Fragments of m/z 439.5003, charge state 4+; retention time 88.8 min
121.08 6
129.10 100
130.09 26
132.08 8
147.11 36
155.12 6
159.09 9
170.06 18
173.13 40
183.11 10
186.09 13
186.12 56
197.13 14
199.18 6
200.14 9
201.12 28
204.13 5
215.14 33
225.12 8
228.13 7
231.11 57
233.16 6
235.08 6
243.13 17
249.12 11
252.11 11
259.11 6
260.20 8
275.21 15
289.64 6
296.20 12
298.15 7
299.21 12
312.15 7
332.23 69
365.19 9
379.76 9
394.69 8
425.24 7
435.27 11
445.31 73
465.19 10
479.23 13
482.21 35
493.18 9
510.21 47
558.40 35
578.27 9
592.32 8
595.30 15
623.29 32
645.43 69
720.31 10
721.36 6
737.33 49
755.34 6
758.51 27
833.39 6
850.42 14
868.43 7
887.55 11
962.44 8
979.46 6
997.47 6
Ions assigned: y1-H2O = 129.10 | y4 = 445.31 | y3 = 332.23 | y6 = 645.43 | GK internal = 186.12 | b6-H2O = 737.33 | b4-H2O = 510.21 | LS-CO internal = 173.13 | y1 = 147.11 | y5 = 558.40 | LE-CO internal = 215.14 | b5-H2O = 623.29 | LS internal = 201.12 | y7 = 758.51 | y1-NH3 = 130.09 | LE internal = 243.13 | y2 = 275.21 | b7-H2O = 850.42 | NHIN internal = 479.23 | LGK internal = 299.21 | a2 = 249.12 | NH internal = 252.11 | y8 = 887.55 | y8-H2O(2+) = 435.27 | LS-H2O internal = 183.11 | NHI internal = 365.19 | IN-CO internal = 200.14 | y7(2+) = 379.76 | LE-H2O internal = 225.12 | b7 = 868.43 | IN internal = 228.13 | b8 = 997.47 | b2-H2O = 259.11 | b6 = 755.34 | b8-H2O = 979.46
Interpretation: EFNHINLELSLLGKK, probability 99%
PTMs: none | Elemental formula: C80H131N21O23 | Explained intensity: 74% | Bond coverage: 9 of 14 | Protein's organism: Dicentrarchus labrax

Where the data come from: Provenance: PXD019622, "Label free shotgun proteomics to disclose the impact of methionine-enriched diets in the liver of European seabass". The analysed material came from Dicentrarchus labrax. Sample details: material: liver; time: 85 days of feeding. The proteins were cleaved with trypsin. The mass spectrometer used for acquisition was Q Exactive.